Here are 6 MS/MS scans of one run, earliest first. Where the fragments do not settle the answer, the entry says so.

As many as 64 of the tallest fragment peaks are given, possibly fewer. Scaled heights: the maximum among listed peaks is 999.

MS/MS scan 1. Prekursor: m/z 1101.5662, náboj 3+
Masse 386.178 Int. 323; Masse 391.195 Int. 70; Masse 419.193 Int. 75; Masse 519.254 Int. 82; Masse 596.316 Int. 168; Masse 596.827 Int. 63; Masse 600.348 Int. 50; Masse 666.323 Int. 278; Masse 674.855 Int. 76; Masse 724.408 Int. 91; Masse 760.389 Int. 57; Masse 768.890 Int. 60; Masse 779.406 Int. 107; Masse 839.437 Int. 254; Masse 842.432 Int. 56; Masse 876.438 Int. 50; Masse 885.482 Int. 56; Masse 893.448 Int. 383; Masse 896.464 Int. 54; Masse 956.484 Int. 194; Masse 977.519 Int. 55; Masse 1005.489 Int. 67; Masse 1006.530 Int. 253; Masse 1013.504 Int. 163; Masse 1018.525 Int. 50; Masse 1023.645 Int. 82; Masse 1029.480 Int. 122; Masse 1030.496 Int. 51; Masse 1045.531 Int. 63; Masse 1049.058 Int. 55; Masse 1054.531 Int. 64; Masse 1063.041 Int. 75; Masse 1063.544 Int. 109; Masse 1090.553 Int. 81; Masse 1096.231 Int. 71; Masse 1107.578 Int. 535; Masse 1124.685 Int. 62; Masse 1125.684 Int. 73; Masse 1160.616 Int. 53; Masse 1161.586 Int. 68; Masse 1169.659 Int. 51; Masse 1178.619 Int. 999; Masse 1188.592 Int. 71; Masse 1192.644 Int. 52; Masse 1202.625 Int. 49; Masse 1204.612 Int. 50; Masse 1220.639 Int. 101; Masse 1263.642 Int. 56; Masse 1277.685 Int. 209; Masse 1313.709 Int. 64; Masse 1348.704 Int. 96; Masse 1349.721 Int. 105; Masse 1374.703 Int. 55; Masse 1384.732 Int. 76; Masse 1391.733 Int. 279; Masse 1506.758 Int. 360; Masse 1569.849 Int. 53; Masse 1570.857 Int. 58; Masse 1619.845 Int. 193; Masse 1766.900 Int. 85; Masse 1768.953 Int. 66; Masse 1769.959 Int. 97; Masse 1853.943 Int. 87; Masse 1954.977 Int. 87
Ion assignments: 386.178 -> b3, 391.195 -> y3, 519.254 -> y4, 596.316 -> b5, 666.323 -> y5, 674.855 -> b12 2+, 724.408 -> b6, 760.389 -> b14-NH3 2+, 768.890 -> b14 2+, 779.406 -> y6, 839.437 -> b7, 842.432 -> b15 2+, 893.448 -> y7, 896.464 -> b8, 956.484 -> b17 2+, 1006.530 -> y8, 1013.504 -> b18 2+, 1054.531 -> b19-NH3 2+, 1063.041 -> b19 2+, 1063.544 -> b19 2+ isotope, 1090.553 -> y9-NH3, 1107.578 -> y9, 1160.616 -> y10-H2O, 1161.586 -> y10-NH3, 1178.619 -> y10, 1192.644 -> a11, 1202.625 -> b11-H2O, 1220.639 -> b11, 1277.685 -> y11, 1348.704 -> b12, 1374.703 -> y12-NH3, 1391.733 -> y12, 1506.758 -> y13, 1619.845 -> y14, 1766.900 -> y15, 1853.943 -> y16, 1954.977 -> y17
Candidates, best first:
1) (cam)-DGRPLKDGPNIQTSFLDNVATLNIFQTDR, 0.70
Neutral mass: 3301.677 Da

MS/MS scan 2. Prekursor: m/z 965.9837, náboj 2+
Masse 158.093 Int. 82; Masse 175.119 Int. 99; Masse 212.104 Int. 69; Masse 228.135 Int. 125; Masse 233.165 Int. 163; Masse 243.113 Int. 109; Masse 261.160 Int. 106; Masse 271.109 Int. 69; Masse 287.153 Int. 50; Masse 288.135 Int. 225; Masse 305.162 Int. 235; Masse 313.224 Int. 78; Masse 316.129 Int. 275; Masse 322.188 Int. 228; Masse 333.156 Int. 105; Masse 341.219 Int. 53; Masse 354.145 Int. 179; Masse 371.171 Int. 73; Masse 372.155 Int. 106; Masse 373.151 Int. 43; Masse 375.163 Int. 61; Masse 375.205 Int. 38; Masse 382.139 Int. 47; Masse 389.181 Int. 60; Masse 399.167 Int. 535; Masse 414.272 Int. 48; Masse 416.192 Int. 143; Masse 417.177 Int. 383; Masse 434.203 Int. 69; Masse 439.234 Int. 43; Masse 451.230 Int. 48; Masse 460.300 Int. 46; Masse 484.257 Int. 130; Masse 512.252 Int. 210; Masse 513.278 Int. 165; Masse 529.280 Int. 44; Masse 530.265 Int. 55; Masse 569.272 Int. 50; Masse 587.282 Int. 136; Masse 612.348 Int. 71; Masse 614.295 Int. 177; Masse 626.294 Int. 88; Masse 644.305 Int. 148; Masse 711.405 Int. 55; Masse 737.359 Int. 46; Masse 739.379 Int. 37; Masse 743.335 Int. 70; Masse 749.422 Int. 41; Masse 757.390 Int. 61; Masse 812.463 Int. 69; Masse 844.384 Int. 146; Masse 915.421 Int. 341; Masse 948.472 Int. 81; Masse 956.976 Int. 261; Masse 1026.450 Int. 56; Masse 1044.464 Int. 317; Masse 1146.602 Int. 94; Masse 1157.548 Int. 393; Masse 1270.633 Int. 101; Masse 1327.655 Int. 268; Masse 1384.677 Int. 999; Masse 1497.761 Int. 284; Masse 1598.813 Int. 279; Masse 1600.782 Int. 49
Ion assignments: none
Candidates, best first: no confident match
Neutral mass: 1929.953 Da

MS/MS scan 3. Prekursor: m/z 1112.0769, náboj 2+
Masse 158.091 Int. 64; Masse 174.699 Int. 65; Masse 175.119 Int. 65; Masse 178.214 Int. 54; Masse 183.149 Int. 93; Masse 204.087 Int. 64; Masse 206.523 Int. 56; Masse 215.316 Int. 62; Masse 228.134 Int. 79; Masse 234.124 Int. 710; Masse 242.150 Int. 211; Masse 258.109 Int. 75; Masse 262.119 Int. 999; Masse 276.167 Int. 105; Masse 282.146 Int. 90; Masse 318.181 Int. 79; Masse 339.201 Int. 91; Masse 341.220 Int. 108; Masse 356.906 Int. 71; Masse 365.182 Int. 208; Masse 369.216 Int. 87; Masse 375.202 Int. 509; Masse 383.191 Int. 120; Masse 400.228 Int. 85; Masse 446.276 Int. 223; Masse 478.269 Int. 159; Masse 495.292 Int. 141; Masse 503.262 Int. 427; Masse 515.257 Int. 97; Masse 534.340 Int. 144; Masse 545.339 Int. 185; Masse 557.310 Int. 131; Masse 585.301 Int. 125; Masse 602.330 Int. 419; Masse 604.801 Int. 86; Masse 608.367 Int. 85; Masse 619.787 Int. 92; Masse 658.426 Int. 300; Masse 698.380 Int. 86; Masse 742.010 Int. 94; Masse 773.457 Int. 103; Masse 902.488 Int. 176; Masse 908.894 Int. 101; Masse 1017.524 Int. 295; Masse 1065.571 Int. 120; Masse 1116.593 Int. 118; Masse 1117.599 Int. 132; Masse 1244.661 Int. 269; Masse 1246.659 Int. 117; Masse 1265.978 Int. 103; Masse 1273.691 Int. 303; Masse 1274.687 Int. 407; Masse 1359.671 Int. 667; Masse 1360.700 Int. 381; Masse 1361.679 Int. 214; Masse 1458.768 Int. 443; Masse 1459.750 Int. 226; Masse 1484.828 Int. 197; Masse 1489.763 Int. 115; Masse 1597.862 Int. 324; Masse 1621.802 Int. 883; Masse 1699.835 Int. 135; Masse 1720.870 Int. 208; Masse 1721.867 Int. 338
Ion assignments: 158.091 -> y1-NH3, 175.119 -> y1, 228.134 -> internal-QV, 234.124 -> a2, 242.150 -> internal-IQ, 262.119 -> b2, 276.167 -> y2, 341.220 -> internal-IQV, 375.202 -> b3, 446.276 -> y4, 503.262 -> b4, 545.339 -> y5, 585.301 -> b5-NH3, 602.330 -> b5, 658.426 -> y6, 773.457 -> y7, 902.488 -> y8, 1017.524 -> y9, 1116.593 -> y10, 1117.599 -> y10 isotope, 1244.661 -> y11, 1359.671 -> y12, 1458.768 -> y13, 1621.802 -> y14, 1720.870 -> y15, 1721.867 -> y15 isotope
Candidates, best first:
1) (cam)-GFIQVYVDQVDEDIVAVTR, 0.40
Neutral mass: 2222.139 Da

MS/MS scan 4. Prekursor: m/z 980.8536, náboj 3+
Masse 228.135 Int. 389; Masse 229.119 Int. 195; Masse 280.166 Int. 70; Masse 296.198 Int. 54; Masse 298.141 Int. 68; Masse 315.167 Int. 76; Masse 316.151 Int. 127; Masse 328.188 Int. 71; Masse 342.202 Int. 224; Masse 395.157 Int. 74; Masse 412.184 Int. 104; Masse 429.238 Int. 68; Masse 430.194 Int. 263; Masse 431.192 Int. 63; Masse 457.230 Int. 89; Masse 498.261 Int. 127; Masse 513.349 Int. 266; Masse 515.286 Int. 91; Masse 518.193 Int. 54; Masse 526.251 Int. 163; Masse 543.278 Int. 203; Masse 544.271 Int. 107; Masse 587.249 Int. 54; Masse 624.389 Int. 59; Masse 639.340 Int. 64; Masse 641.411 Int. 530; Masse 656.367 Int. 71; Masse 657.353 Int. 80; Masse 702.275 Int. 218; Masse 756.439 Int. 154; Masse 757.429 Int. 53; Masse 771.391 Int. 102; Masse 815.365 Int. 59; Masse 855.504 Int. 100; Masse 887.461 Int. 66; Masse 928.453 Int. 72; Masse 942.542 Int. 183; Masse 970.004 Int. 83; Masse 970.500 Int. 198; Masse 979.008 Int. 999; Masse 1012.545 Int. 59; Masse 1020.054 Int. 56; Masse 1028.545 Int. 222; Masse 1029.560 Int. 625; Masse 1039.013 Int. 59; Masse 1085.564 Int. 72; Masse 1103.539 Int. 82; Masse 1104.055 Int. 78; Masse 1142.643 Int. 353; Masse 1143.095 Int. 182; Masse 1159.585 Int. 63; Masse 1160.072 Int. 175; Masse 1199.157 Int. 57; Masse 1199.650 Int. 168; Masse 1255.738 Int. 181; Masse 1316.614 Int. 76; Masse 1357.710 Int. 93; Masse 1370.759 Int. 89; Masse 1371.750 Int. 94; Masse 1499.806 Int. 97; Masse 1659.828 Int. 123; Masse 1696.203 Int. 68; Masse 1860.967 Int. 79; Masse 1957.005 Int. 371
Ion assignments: none
Candidates, best first: no peptide assigned
Neutral mass: 2939.539 Da

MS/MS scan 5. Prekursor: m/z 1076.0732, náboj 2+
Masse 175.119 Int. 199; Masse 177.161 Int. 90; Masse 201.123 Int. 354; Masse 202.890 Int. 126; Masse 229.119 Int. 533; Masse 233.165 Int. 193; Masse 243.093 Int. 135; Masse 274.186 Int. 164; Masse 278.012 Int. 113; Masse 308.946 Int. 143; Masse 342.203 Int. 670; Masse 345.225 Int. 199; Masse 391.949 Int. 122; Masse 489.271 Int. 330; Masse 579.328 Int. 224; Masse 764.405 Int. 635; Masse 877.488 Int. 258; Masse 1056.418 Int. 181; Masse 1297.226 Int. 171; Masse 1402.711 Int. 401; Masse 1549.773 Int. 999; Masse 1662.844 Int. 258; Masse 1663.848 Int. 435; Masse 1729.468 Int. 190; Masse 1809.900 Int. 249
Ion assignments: 175.119 -> y1, 201.123 -> a2, 229.119 -> b2, 274.186 -> y2, 342.203 -> b3, 345.225 -> y3, 489.271 -> b4, 579.328 -> y5, 764.405 -> y7, 877.488 -> y8, 1402.711 -> y14, 1549.773 -> y15
Candidates, best first:
1) DILFLFD(-h2o)GSGNLLGQFSAVR, 0.75
2) DILFLFDGS(-h2o)GNLLGQFSAVR, 0.10
The site of the modification is ambiguous.
Neutral mass: 2150.132 Da

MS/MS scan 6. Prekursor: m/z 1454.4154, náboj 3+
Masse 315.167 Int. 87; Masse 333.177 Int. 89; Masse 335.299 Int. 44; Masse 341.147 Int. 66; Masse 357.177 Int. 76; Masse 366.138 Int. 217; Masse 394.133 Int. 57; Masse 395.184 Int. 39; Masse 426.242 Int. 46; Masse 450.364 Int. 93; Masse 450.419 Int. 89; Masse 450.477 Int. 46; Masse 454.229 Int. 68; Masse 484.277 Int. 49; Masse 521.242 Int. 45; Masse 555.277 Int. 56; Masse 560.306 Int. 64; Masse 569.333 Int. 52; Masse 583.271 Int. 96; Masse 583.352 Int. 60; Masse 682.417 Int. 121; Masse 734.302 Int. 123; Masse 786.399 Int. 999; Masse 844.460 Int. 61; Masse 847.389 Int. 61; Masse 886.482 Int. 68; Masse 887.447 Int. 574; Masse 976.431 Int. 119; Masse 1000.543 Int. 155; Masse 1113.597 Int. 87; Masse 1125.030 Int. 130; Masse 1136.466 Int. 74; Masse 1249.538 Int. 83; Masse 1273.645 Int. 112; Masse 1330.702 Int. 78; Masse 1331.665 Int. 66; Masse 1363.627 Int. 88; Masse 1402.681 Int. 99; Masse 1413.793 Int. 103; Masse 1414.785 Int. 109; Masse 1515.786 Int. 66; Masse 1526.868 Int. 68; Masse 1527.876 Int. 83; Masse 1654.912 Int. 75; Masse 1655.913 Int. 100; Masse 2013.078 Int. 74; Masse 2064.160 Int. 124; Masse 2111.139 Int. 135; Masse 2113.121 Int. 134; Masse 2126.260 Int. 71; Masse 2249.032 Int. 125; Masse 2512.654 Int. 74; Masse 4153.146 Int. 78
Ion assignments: 315.167 -> y3-H2O, 333.177 -> y3, 341.147 -> internal-PEN, 357.177 -> internal-LQD, 454.229 -> internal-PENI, 560.306 -> y5, 583.271 -> internal-PENIE, 583.352 -> b6, 682.417 -> b7, 786.399 -> y7, 887.447 -> y8, 1000.543 -> y9, 1113.597 -> y10, 1125.030 -> y20 2+, 1273.645 -> y11, 1402.681 -> y12, 1413.793 -> b13, 1414.785 -> b13 isotope, 1515.786 -> y13, 1526.868 -> b14, 1527.876 -> b14 isotope, 1654.912 -> b15, 1655.913 -> b15 isotope, 2111.139 -> b19, 2249.032 -> y20
Candidates, best first:
1) LIVEGAVVEFVKELQDIEVPESFSGELEC(cam)IITPENIEGK via the M+2 peak, 0.65
2) LIVEGAVVEFVKELQ(deam)DIEVPESFSGELEC(cam)IITPENIEGK via the M+1 peak, 0.25
Either deamidation, or the instrument picked a heavier isotope.
Neutral mass: 4360.224 Da (M+2 peak)

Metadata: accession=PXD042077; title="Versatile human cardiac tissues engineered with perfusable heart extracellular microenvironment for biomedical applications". The material is from Sus scrofa domesticus. Recorded for this sample: material: decellularized heart extracellular matrix hydrogel. The digesting enzyme was trypsin. Fragment spectra were generated by HCD and measured on Q Exactive HF.